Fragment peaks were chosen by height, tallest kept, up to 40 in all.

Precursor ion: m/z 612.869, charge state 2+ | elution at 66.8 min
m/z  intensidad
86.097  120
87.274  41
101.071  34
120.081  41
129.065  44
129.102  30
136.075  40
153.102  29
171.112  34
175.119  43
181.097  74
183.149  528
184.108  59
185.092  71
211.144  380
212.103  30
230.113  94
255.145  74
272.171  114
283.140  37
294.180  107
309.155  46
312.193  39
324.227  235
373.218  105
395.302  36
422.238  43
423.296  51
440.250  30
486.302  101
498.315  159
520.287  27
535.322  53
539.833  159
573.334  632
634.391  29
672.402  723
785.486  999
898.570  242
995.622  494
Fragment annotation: 175.119 is y_1 +R, 272.171 is y_2 +P, 373.218 is y_3 +T, 486.302 is y_4 +L, 573.334 is y_5 +S, 672.402 is y_6 +V, 785.486 is y_7 +L, 898.570 is y_8 +I, 995.622 is y_9 +P, 498.315 is y_9^2, 129.065 is b_2 +GA, 230.113 is b_3 +T, 440.250 is b_5 +PI, 255.145 is y_2-17, 539.833 is y_10-18^2, 212.103 is b_3-18, 309.155 is b_4-18, 422.238 is b_5-18, 535.322 is b_6-18, 634.391 is b_7-18, 101.071 is a_2, 183.149 is int(PI-28), 211.144 is int(PI), 294.180 is int(TPI-18), 312.193 is int(TPI), 324.227 is int(PIL), 423.296 is int(PILV), 86.097 is immonium L/I
Proposed peptide: GATPILVSLTPR, 99%
Calculated mass: 1223.7238 Da
Share of listed intensity explained: 92%
Bonds covered: 10 of 11
Source protein: Lipolytic enzyme, G-D-S-L family (PBR_1745, D8DYC4)
Residues: 434-445
Neutral mass: 1223.723 Da
Residues the ladder does not order: G1-A2

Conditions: In terms of species, the sample is from Segatella baroniae B14. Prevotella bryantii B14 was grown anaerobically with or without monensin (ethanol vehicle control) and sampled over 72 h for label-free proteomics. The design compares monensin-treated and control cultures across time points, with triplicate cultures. Experimental condition: strain: B14; material: cells; medium: M2-B. Protein cleavage by trypsin. Spectra from Q Exactive HF, fragmentation method HCD.